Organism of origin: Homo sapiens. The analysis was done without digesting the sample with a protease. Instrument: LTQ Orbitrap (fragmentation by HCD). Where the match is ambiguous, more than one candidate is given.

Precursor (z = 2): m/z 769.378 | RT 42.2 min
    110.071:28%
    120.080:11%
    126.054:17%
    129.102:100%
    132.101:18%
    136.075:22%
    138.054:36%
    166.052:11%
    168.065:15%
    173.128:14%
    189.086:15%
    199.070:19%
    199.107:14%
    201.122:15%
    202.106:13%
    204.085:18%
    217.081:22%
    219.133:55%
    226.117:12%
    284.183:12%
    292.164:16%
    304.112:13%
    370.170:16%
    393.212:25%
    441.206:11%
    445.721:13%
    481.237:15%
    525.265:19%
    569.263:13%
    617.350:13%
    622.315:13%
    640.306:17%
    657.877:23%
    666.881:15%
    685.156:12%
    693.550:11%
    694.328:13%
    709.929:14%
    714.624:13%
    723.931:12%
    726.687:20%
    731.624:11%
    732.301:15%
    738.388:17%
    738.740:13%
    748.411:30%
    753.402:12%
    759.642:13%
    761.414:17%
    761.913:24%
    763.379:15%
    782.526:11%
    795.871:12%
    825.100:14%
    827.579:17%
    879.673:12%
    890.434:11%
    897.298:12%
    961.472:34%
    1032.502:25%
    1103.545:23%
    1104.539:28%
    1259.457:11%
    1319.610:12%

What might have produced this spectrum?
KYTPSGQAGAAASESL
Estimated confidence: high, 99%

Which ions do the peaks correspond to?
132.101 = y1, 136.075 = imm Y, 201.122 = y2-H2O, 219.133 = y2, 292.164 = b2, 304.112 = int(SES), 370.170 = int(PSGQ), 393.212 = b3, 441.206 = int(PSGQA), 445.721 = b9^2, 481.237 = b10^2, 890.434 = b9, 961.472 = b10, 1032.502 = b11, 1103.545 = b12, 1104.539 = b12 iso1, 1319.610 = b14

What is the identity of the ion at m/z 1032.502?
The ion b11 gives the peak at m/z 1032.502; it corresponds to the first 11 residues (KYTPSGQAGAA), charge 1+.

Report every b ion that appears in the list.
b2, b3, b9, b10, b11, b12 and b14.

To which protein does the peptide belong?
Fructose-bisphosphate aldolase A (ALDOA, P04075), residues 342 to 357.

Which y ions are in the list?
y1 and y2.